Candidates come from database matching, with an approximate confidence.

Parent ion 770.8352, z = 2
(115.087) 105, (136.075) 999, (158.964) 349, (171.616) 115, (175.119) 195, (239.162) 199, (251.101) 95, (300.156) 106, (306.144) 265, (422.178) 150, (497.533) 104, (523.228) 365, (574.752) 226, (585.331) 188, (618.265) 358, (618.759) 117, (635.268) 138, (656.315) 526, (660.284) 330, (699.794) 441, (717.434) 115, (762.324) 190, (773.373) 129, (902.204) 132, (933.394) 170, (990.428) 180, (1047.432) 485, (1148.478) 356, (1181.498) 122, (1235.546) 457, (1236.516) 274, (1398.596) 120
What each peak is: {"175.12": "y1+ +R", "422.18": "y3+ +C(cam)S", "523.23": "y4+ +T", "660.28": "y5+ +H", "773.37": "y6+ +L", "933.39": "y7+ +C(cam)", "990.43": "y8+ +G", "1047.43": "y9+ +G", "1148.48": "y10+ +T", "574.75": "y10++", "1235.55": "y11+ +S", "618.27": "y11++", "1398.60": "y12+ +Y", "699.79": "y12++", "306.14": "b3+ +AAY", "115.09": "a2+", "762.32": "parent-NH3++", "251.10": "int. YS", "136.08": "imm(Y)", "618.76": "y11++ 13C"}
Peptide call: AAYSTGGC(cam)LHTC(cam)SR, 99%
PTMs: carbamidomethylation on C8 and carbamidomethylation on C12
Chemical formula: C61H97N21O22S2
Mass error: +0.0 ppm
Share of listed intensity explained: 71%
From protein: Low-density lipoprotein receptor-related protein 11 (LRP11, Q86VZ4)
Protein positions: 299-312
Species: Homo sapiens

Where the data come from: The sample derives from Homo sapiens. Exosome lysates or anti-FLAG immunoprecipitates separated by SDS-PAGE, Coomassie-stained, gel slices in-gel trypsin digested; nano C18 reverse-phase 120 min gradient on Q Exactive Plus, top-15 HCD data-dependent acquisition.